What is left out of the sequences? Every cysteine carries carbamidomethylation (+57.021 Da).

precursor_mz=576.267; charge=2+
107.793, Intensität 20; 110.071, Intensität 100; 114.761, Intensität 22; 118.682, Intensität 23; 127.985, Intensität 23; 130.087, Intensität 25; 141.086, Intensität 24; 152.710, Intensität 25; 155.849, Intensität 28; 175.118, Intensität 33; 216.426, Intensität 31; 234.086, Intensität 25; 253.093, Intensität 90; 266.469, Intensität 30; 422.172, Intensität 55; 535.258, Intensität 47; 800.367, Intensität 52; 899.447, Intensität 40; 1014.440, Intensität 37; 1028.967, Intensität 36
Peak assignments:
mz,ion
110.07,H immonium
253.09,b2
422.17,y3
800.37,y6
535.26,y4
899.45,y7
130.09,y1-NH3
Best match: HDVHQICDK (probable, 95%)
PTMs: only the fixed ones; Formula: C47H74N16O16S; Explained intensity: 53%; Precursor neutral mass: 1150.519 Da; Residues the ladder does not order: H1-D2, H4-Q5, C7-K9

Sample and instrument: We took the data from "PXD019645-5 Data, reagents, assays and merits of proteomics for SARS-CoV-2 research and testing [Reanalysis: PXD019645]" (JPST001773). Deep-scale proteomes of cell line models used in SARS-CoV-2 research (Calu-3, Caco-2, ACE2-transfected A549, Vero E6) and proteome changes upon viral infection of Vero E6 cells, reanalysed here. Cell lysate digested and fractionated offline (about 48 fractions); fractions analysed by LC-MS/MS on an Orbitrap Fusion Lumos, processed with MaxQuant. The enzyme used for digestion was trypsin. The experiment used Orbitrap Fusion Lumos as its mass spectrometer.